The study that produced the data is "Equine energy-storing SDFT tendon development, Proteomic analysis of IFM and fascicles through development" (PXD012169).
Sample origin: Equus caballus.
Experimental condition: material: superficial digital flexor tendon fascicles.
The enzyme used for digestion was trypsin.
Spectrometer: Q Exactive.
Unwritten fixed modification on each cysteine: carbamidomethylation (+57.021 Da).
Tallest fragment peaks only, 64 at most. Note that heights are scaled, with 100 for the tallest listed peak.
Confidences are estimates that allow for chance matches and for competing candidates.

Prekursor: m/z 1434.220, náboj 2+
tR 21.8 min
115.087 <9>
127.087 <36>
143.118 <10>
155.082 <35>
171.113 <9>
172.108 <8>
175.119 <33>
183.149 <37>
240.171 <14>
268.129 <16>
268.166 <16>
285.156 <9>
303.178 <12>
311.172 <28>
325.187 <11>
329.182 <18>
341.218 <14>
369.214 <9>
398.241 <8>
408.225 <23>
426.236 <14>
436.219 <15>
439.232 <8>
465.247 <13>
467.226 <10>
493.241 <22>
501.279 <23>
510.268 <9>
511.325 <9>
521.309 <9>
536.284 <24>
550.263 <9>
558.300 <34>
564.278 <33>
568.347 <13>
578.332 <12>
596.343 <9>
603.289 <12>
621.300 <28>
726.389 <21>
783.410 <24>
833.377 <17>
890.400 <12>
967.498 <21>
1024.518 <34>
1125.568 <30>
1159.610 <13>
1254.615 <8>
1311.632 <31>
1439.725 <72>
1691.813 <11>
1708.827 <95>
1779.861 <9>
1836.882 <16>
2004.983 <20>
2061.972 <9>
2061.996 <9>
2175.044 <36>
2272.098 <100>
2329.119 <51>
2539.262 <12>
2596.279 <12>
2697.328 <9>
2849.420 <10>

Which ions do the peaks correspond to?
175.119 -> y1; 303.178 -> y3; 501.279 -> y5; 558.300 -> y6; 726.389 -> y8; 783.410 -> y9; 967.498 -> y11; 1024.518 -> y12; 1125.568 -> y13; 1254.615 -> y14; 1311.632 -> y15; 1439.725 -> y16; 1708.827 -> y19; 1779.861 -> y20; 1836.882 -> y21; 2004.983 -> y23; 2061.996 -> y24; 2175.044 -> y25; 2272.098 -> y26; 2329.119 -> y27; 2539.262 -> y29; 2596.279 -> y30; 2697.328 -> y31; 171.113 -> b2; 329.182 -> b4; 426.236 -> b5; 596.343 -> b7; 1159.610 -> b14; 1691.813 -> y19-17; 311.172 -> b4-18; 408.225 -> b5-18; 521.309 -> b6-18; 578.332 -> b7-18; 143.118 -> a2; 398.241 -> a5; 568.347 -> a7; 127.087 -> int(GP-28); 155.082 -> int(GP); 268.129 -> int(GPP[+15.9949]); 268.166 -> int(GPI); 325.187 -> int(GPIG); 369.214 -> int(LTGP); 436.219 -> int(PP[+15.9949]GPA); 467.226 -> int(P[+15.9949]GPAGA); 493.241 -> int(PP[+15.9949]GPAG)

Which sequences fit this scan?
GLTGPIGPP[+15.9949]GPAGAPGDKGETGPSGPAGPTGAR
Assignment confidence: 90%
Could also be: none

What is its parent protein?
Collagen type I alpha 1 chain (COL1A1, A0A9L0RB71), residues 755 to 787.